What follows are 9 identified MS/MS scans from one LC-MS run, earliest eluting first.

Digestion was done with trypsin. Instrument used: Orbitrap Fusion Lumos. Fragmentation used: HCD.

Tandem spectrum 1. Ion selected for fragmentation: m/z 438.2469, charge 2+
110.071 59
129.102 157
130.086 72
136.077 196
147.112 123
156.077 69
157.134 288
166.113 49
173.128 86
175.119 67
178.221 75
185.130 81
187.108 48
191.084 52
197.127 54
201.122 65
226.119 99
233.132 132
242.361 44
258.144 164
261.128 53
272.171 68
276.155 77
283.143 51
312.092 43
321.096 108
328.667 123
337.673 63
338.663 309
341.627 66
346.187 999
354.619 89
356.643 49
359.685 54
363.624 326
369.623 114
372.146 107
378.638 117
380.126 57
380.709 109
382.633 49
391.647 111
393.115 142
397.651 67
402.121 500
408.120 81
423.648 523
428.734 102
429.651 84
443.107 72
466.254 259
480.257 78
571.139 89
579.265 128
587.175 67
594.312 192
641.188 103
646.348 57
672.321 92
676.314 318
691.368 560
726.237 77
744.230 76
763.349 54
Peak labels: 346.187 (y6++), 691.368 (y6), 157.134 (a2), 466.254 (y4), 594.312 (y5), 185.130 (b2), 272.171 (y2), 175.119 (y1), 337.673 (y6-NH3++), 110.071 (imm. H), 283.143 (int PQG)
Match: ALPQGHPR
Confidence in the match: fairly high

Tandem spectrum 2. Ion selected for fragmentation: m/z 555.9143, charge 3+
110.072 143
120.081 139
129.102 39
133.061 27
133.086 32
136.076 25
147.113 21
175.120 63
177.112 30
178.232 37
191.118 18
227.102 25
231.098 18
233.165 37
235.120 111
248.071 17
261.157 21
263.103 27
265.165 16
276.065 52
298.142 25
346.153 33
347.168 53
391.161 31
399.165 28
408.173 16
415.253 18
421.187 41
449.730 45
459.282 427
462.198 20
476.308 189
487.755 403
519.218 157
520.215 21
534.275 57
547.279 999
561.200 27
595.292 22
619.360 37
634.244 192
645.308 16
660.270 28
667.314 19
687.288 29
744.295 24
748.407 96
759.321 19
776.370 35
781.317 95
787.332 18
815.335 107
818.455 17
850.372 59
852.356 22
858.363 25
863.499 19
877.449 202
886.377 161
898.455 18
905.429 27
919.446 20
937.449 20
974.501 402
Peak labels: 534.275 (y4), 276.065 (b2), 421.187 (y3), 129.102 (y1-H2O), 776.370 (y6), 660.270 (b6), 561.200 (b5), 905.429 (y7), 261.157 (y2), 147.113 (y1), 248.071 (a2), 645.308 (y5-NH3)
Match: DC(+57.02)IGDVTENQIC(+57.02)NK
Confidence in the match: fairly high
Probable second peptide in the scan: TGEHDFGAAFDGDGDR (3+), giving 175.120 (y1), 347.168 (y3), 462.198 (y4), 519.218 (y5), 634.244 (y6), 744.295 (b7), 781.317 (y7), 815.335 (b8), 852.356 (y8), 886.377 (b9)

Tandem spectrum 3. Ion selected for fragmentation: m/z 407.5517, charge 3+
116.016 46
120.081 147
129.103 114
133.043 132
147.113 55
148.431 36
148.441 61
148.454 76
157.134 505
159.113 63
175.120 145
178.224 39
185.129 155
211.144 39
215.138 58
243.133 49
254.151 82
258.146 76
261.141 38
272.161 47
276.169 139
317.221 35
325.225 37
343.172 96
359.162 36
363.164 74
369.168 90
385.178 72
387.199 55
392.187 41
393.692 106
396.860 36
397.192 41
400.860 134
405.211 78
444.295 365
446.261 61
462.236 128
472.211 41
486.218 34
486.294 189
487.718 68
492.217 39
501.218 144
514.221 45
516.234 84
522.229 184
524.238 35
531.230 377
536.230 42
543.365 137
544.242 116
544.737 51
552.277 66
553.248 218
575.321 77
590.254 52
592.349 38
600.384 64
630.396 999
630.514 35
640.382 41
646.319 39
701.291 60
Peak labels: 486.294 (y4), 120.081 (imm. F), 133.043 (imm. C(cam)), 462.236 (b4), 129.103 (y1-H2O), 575.321 (b5), 258.146 (y2-H2O), 147.113 (y1), 646.319 (y5)
Match: KAFDIC(+57.02)PLEK
Confidence in the match: fairly high

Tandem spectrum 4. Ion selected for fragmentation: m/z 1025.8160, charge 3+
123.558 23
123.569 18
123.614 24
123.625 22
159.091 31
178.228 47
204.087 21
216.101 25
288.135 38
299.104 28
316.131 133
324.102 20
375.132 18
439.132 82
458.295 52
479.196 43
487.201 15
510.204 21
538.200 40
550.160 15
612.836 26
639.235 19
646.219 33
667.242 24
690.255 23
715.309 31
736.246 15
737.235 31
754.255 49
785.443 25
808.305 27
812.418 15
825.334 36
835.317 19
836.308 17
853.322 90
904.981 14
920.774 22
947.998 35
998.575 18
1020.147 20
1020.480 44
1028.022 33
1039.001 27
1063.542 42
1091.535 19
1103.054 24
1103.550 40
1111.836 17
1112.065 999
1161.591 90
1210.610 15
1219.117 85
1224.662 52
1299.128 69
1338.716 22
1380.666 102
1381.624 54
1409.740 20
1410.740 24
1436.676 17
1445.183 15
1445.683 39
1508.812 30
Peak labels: 1112.065 (y21++), 316.131 (b2), 1380.666 (y25++), 1161.591 (y22++), 853.322 (b6), 1219.117 (y23++), 439.132 (int YC(+57.02)D), 1299.128 (y24++), 458.295 (y4), 1224.662 (y11), 754.255 (b5), 1020.480 (parent-NH3+++ iso1), 479.196 (b3), 1063.542 (y20++), 1103.550 (y21-NH3++), 538.200 (int YC(+57.02)DV), 1445.683 (y26++ iso1), 288.135 (a2), 825.334 (a6), 947.998 (y18++), 1028.022 (y19++), 159.091 (imm. W), 1508.812 (y14), 612.836 (y11++), 785.443 (y7), 1103.054 (y21-H2O++), 1410.740 (y13 iso1), 1338.716 (y12), 920.774 (y25+++), 324.102 (int YC(+57.02)), 1409.740 (y13), 1020.147 (parent-NH3+++), 835.317 (b6-H2O), 639.235 (b4), 998.575 (y9), 1436.676 (y26-NH3++), 812.418 (y15++), 487.201 (int PAC(+57.02)SA), 1210.610 (y23-NH3++), 1445.183 (y26++), 736.246 (b5-H2O)
Match: WEYC(+57.02)DVPAC(+57.02)SALDVANPEGRPTEPLTK
Confidence in the match: high

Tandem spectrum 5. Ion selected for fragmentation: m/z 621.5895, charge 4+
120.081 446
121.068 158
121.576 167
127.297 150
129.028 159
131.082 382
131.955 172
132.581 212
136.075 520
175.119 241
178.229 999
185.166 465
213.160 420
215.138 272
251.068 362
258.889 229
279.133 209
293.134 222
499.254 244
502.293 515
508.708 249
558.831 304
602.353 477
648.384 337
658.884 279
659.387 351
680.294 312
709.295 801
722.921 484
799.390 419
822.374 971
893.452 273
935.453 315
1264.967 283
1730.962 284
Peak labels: 822.374 (b7-NH3), 502.293 (y9++), 722.921 (y13++), 602.353 (y11++), 120.081 (imm. F), 659.387 (y12++ iso1), 648.384 (y5), 558.831 (y10++), 658.884 (y12++), 215.138 (a2), 499.254 (b4), 175.119 (y1)
Match: ELQQPQDSLQLSLGNALFTKPR
Confidence in the match: fairly high

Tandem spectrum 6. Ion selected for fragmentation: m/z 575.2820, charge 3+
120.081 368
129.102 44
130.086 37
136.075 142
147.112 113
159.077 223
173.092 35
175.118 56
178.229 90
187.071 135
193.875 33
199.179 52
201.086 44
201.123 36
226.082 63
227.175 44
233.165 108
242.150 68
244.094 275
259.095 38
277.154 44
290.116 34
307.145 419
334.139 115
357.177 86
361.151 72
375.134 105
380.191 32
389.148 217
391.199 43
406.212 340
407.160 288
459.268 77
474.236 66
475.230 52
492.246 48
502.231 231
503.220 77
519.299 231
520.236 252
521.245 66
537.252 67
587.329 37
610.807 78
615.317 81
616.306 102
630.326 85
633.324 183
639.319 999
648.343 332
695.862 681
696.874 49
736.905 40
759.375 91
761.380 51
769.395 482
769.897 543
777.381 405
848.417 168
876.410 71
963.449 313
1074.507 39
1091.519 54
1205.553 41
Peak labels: 307.145 (y2), 777.381 (y6), 406.212 (y3), 648.343 (y5), 963.449 (y8), 407.160 (b3), 244.094 (b2), 520.236 (b4), 519.299 (y4), 502.231 (b4-H2O), 159.077 (int DA-CO), 389.148 (b3-H2O), 633.324 (b5), 848.417 (y7), 136.075 (imm. Y), 187.071 (int DA), 147.112 (y1), 616.306 (b5-NH3), 759.375 (y6-H2O), 357.177 (int IQD), 630.326 (y5-H2O), 615.317 (b5-H2O), 503.220 (b4-NH3), 876.410 (b7), 242.150 (int IQ), 537.252 (y9-H2O++), 226.082 (b2-H2O), 1091.519 (y9), 199.179 (int LI-CO), 761.380 (b6), 492.246 (a4), 277.154 (int YL), 227.175 (int LI), 201.086 (int AE), 129.102 (y1-H2O), 391.199 (int NYL), 1205.553 (b10), 259.095 (int EE), 130.086 (y1-NH3), 173.092 (int AE-CO), 290.116 (y2-NH3), 380.191 (y6-H2O++)
Match: ENYLIQDAEEIVC(+57.02)K
Confidence in the match: high

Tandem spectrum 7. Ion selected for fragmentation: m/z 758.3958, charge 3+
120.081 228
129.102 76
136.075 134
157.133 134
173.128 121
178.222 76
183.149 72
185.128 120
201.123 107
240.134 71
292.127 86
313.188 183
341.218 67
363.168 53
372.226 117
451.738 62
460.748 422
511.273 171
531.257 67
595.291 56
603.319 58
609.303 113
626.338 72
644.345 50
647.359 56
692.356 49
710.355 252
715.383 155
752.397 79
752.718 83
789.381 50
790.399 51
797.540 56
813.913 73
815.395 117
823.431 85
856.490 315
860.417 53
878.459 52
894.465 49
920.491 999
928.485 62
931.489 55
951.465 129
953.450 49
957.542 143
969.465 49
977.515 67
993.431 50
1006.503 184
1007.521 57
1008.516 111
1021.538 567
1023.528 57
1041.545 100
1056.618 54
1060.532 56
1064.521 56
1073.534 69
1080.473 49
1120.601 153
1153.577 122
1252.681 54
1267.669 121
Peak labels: 920.491 (y8), 1021.538 (y9), 460.748 (y8++), 856.490 (y8-CH4SO), 710.355 (y6), 120.081 (imm. F), 1006.503 (b9), 313.188 (b3), 511.273 (y9++), 715.383 (b7), 1120.601 (y10), 957.542 (y9-CH4SO), 136.075 (imm. Y), 157.133 (a2), 1153.577 (b10), 173.128 (int SL-CO), 1267.669 (y11), 185.128 (b2), 609.303 (y5), 201.123 (int SL), 292.127 (int YQ), 823.431 (y7), 752.718 (parent-NH3+++), 752.397 (parent-H2O+++), 626.338 (b6-H2O), 531.257 (b5), 451.738 (y8-H2O++), 363.168 (int AYQ), 878.459 (b8), 644.345 (b6)
Match: ALQMSLAYQFVTPLTSM(+15.99)TVR
Confidence in the match: high

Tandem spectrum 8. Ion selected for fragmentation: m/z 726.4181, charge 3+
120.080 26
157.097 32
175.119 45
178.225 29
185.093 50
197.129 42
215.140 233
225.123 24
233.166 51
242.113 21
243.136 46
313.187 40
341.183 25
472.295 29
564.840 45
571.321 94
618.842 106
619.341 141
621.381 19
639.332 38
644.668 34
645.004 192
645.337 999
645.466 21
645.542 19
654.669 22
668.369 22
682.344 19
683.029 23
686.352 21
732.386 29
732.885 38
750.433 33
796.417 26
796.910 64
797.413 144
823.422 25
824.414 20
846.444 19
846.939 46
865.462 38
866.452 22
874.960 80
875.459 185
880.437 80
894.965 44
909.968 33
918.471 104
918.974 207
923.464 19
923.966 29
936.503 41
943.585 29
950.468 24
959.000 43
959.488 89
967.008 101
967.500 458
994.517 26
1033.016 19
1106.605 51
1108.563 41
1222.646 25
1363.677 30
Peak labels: 1106.605 (y10), 564.840 (b11++), 175.119 (y1), 936.503 (y8), 865.462 (y7), 750.433 (y6), 943.585 (b9), 472.295 (b9++), 120.080 (imm. F), 621.381 (b12++)
Match: LHRPIGIGVQGLADAFILMR
Confidence in the match: fairly high

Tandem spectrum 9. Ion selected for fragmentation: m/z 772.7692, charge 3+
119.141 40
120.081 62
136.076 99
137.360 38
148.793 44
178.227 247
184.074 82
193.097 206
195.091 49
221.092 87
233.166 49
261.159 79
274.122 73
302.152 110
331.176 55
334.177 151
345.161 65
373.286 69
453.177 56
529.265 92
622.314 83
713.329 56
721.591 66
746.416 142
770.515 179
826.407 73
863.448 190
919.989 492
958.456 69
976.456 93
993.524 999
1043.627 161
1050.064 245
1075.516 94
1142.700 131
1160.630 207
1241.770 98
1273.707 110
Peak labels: 770.515 (y7), 1043.627 (y9), 1142.700 (y10), 136.076 (imm. Y), 1241.770 (y11), 1075.516 (b11), 976.456 (b10), 274.122 (b2), 958.456 (b10-H2O), 373.286 (y3), 345.161 (b3)
Match: C(+57.02)LAVGPGGYTVVVC(+57.02)IGQIVLLK
Confidence in the match: fairly high